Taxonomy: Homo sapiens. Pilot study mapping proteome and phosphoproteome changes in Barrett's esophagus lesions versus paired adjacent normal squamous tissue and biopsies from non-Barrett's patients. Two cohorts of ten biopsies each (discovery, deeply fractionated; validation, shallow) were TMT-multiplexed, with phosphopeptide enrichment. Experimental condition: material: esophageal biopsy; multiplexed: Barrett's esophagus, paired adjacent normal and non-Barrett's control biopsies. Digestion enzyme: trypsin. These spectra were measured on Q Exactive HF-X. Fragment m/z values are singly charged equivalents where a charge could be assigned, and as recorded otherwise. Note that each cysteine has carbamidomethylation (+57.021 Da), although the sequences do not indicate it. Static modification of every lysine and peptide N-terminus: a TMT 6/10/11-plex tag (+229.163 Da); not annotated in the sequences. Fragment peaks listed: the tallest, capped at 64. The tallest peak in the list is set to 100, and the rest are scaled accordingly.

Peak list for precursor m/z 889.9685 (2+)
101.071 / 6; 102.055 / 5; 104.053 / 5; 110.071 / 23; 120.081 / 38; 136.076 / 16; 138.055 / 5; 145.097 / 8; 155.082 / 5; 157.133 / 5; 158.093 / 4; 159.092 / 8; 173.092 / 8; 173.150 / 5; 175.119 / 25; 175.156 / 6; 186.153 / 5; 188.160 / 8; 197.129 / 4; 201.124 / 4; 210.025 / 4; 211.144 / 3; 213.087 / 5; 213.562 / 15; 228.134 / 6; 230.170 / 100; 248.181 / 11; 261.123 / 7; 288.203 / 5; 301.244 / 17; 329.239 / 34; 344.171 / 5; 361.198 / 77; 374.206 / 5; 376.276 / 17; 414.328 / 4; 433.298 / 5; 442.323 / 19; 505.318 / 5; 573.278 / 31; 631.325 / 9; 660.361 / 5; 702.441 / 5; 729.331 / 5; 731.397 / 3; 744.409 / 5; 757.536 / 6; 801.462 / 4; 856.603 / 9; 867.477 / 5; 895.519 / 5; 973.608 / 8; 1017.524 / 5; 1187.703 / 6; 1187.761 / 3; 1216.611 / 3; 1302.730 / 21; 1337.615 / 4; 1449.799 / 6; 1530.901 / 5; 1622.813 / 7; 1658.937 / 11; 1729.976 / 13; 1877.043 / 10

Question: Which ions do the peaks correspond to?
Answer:
- y1 +R, 175.12
- y2 +W, 361.20
- y4 +PD, 573.28
- y10, 1337.62
- b1 +V, 329.24
- b2 +L, 442.32
- b4 +PY, 702.44
- y1-NH3, 158.09
- y2-NH3, 344.17
- a1, 301.24
- a2, 414.33
- int(LPY), 374.21
- imm. E, 102.06
- imm. F, 120.08
- imm. Y, 136.08
- imm. W, 159.09
- intact tag, 230.17

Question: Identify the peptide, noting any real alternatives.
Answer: VLPYIFEDPDWR (confident)

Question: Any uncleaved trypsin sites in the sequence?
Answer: Zero.

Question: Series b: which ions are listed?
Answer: b1, b2 and b4.